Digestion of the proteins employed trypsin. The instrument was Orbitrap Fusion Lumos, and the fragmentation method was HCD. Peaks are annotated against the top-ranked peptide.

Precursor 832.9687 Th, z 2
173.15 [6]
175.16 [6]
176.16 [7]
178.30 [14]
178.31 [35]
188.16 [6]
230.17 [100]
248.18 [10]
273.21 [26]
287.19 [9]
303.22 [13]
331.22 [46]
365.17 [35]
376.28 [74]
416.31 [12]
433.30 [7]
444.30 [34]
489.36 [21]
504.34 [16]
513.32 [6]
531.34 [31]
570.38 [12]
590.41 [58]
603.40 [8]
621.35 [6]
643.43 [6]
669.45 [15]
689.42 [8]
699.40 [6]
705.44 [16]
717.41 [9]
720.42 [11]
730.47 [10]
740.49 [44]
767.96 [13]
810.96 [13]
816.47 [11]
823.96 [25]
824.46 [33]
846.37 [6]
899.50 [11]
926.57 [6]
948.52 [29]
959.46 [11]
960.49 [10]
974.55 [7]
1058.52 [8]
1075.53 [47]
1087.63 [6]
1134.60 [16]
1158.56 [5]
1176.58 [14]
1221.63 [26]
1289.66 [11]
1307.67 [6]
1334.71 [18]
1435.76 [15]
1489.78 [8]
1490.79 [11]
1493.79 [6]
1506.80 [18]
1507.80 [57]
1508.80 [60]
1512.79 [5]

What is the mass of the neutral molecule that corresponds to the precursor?
Mass (neutral) 1663.923 Da, computed as (m/z − 1.00728) × 2.

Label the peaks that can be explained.
376.28 y1 +K[+229.1629]; 489.36 y2 +L; 590.41 y3 +T; 705.44 y4 +D; 948.52 y6 +DQ; 1134.60 y7 +W; 1221.63 y8 +S; 1334.71 y9 +L; 331.22 b1 +[+229.1629]-T; 444.30 b2 +L; 531.34 b3 +S; 717.41 b4 +W; 1075.53 b7 +DQD; 1176.58 b8 +T; 1289.66 b9 +L; 816.47 y5-NH3; 513.32 b3-H2O; 699.40 b4-H2O; 1158.56 b8-H2O; 303.22 a1; 416.31 a2; 689.42 a4; 823.96 precursor-H2O²⁺; 230.17 tag ion; 824.46 precursor-H2O²⁺ iso1

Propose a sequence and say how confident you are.
[+229.1629]-TLSWDQDTLK[+229.1629] (99%)

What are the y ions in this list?
y1, y2, y3, y4, y6, y7, y8 and y9.

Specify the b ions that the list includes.
b1, b2, b3, b4, b7, b8 and b9.